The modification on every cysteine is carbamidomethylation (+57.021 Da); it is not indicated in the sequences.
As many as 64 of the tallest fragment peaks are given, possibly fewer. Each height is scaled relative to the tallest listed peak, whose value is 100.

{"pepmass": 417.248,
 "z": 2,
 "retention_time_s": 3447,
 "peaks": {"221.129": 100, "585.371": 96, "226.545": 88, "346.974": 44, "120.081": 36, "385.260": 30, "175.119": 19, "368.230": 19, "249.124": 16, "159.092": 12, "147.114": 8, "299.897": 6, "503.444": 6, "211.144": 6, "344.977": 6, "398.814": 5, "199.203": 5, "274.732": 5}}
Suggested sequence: TFSLPLR
Estimated probability: 80%
Next best: anything else 20%
Precursor neutral mass: 832.481 Da
Fragment matches:
120.081: imm F
175.119: y(1)
211.144: int. LP
221.129: a(2)
249.124: b(2)
368.230: y(3)-NH3
385.260: y(3)
585.371: y(5)

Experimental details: Sample source (organism): Fomitopsis pinicola. The proteins were cleaved with trypsin. Instrument of acquisition: Orbitrap Exploris 480.